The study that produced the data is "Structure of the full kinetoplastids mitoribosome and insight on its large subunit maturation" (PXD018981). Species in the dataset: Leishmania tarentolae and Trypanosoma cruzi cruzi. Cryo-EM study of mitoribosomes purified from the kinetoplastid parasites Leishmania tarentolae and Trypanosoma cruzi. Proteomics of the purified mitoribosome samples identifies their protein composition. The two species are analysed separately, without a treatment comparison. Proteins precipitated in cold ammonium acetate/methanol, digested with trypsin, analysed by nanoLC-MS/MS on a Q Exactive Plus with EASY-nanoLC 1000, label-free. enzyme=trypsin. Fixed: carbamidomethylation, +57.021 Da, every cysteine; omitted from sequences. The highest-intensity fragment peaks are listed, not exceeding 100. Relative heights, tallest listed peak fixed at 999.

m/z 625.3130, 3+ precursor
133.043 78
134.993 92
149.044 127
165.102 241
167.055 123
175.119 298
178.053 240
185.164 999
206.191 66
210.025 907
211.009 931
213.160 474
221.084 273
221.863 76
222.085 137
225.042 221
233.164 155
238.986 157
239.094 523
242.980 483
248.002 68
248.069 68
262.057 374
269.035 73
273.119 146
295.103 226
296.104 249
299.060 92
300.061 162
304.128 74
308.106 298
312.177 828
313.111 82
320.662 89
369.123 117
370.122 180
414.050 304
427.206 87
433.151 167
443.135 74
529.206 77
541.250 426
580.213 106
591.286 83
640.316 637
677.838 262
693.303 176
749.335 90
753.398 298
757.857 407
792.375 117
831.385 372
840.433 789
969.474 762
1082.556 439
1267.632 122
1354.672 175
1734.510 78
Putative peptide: VLFCSGQIESIVNDHR (confidence 99%)
Mods: only the fixed ones; Elemental formula: C80H128N24O26S; Mass error: +1.0 ppm; Matched intensity: 53%; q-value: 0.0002
Ions assigned: y1 = 175.119; y2 = 312.177; y3 = 427.206; y4 = 541.250; y5 = 640.316; y5++ = 320.662; y6 = 753.398; y7 = 840.433; y8 = 969.474; y9 = 1082.556; y11 = 1267.632; y12 = 1354.672; y12++ = 677.838; y13++ = 757.857; y14++ = 831.385; b2 = 213.160; b7 = 792.375; y13-NH3++ = 749.335; a2 = 185.164; int CS = 248.069; int SGQ = 273.119; int FC = 308.106; int CSGQ = 433.151; C(cam) immonium = 133.043